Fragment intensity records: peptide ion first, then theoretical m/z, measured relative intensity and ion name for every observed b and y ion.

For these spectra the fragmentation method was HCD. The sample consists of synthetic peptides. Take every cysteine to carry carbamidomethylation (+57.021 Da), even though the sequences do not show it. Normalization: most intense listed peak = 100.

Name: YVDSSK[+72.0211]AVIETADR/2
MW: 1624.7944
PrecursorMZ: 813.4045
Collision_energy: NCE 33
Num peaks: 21
175.119 36 y1
263.139 28 b2
290.146 5 y2
361.183 8 y3
378.166 18 b3
462.231 26 y4
465.198 4 b4
537.793 2 y9++
552.230 1 b5
591.273 35 y5
704.357 63 y6
752.346 2 b6
803.426 71 y7
823.383 4 b7
874.463 100 y8
922.452 1 b8
1074.579 45 y9
1161.611 38 y10
1248.643 43 y11
1363.670 95 y12
1462.738 3 y13

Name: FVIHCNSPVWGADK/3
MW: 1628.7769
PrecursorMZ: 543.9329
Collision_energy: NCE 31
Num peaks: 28
147.113 30 y1
247.144 31 b2
262.140 49 y2
288.642 4 y5++
333.177 12 y3
360.228 2 b3
386.184 4 b6++
386.703 21 y7++
390.198 62 y4
429.700 11 b7++
478.226 3 b8++
497.287 10 b4
576.278 100 y5
620.800 1 b10++
635.785 17 y11++
657.318 6 b5
675.346 22 y6
684.830 2 b12++
692.327 6 y12++
741.862 3 y13++
771.361 15 b6
772.399 49 y7
858.393 22 b7
955.445 2 b8
973.474 4 y9
1054.514 9 b9
1133.504 11 y10
1270.563 1 y11

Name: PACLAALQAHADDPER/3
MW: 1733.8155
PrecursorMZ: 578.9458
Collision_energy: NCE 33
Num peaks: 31
169.097 28 b2
175.119 18 y1
304.162 1 y2
316.138 2 y5++
329.128 28 b3
401.214 100 y3
420.186 11 y7++
442.212 7 b4
455.704 4 y8++
513.249 5 b5
516.241 15 y4
519.734 3 y9++
576.276 6 y10++
584.286 8 b6
610.298 2 b12++
611.794 6 y11++
631.268 9 y5
647.313 17 y12++
667.812 2 b13++
702.305 25 y6
703.855 10 y13++
783.870 9 y14++
819.389 8 y15++
839.364 26 y7
896.466 1 b9
910.401 24 y8
1038.460 15 y9
1151.544 11 y10
1222.581 10 y11
1293.618 9 y12
1406.702 2 y13

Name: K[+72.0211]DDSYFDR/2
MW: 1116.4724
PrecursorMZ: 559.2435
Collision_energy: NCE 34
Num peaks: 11
175.119 86 y1
290.146 11 y2
316.150 100 b2
344.158 1 y5++
431.177 12 b3
437.214 19 y3
518.209 2 b4
600.278 20 y4
687.310 59 y5
802.337 81 y6
917.364 88 y7

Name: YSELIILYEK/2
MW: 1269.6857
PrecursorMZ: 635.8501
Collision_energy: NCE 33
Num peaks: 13
147.113 100 y1
251.103 19 b2
276.155 19 y2
380.145 17 b3
439.219 30 y3
493.229 11 b4
552.303 36 y4
665.387 32 y5
778.471 30 y6
891.555 15 y7
995.545 11 b8
1020.598 18 y8
1107.630 33 y9

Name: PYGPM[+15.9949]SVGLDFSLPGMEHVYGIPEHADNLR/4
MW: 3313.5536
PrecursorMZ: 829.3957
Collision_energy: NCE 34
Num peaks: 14
175.119 58 y1
261.123 14 b2
363.188 25 y6++
402.246 20 y3
476.236 26 y8++
588.310 35 y5
645.644 14 y17+++
725.369 30 y6
748.333 21 b7
951.464 100 y8
967.963 62 y17++
1033.466 32 b10
1141.555 16 y20++
1284.633 50 y11

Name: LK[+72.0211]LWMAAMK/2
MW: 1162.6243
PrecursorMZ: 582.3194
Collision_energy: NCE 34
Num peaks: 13
147.113 28 y1
278.153 19 y2
314.207 72 b2
349.190 23 y3
420.228 31 y4
427.292 14 b3
525.777 4 y8++
551.268 33 y5
613.371 2 b4
737.347 54 y6
815.448 2 b6
850.431 100 y7
1050.547 20 y8

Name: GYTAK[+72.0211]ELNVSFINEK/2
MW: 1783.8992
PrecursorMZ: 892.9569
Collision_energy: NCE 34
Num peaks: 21
147.113 41 y1
221.092 38 b2
276.155 23 y2
322.140 54 b3
390.198 87 y3
393.177 11 b4
503.282 62 y4
593.293 10 b5
650.351 44 y5
722.336 4 b6
732.391 4 y12++
737.383 100 y6
835.420 10 b7
836.451 36 y7
950.494 79 y8
1048.531 5 b9
1063.578 64 y9
1192.621 87 y10
1392.737 31 y11
1463.774 17 y12
1564.822 5 y13

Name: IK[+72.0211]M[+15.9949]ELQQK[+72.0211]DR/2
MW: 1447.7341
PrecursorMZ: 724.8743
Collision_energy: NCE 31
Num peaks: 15
175.119 100 y1
290.146 18 y2
314.207 32 b2
430.235 3 y6++
461.243 7 b3
490.262 12 y3
568.274 1 y8++
590.285 6 b4
618.321 26 y4
668.332 10 y9++
703.370 13 b5
746.379 21 y5
859.463 15 y6
988.506 24 y7
1135.541 20 y8